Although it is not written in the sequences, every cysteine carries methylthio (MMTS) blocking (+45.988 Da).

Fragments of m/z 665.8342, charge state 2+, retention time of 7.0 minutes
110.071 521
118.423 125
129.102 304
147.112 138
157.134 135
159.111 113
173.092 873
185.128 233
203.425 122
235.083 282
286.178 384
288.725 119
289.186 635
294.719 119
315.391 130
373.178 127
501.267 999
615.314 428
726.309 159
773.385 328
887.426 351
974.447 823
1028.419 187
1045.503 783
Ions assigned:
129.102: y1-H2O+
147.112: y1+
157.134: internal AL-CO
173.092: b2+
185.128: internal AL
286.178: b3+
501.267: y4+
615.314: y5+
773.385: y7+
887.426: y8+
974.447: y9+
1045.503: y10+
Potential peptides:
1) TALASNSANPQEK [0.99]
Mods: none
Chemical formula: C54H91N17O22
Calculated mass: 1329.6525 Da
Precursor error: +1.0 ppm
Cleavages seen: 8 of 12
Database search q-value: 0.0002

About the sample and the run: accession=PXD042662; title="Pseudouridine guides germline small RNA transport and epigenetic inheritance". The sample was taken from Arabidopsis thaliana. Sample conditions: extract: anti-GFP immunoprecipitation. The proteins were cleaved with trypsin. Instrument | Orbitrap Exploris 480.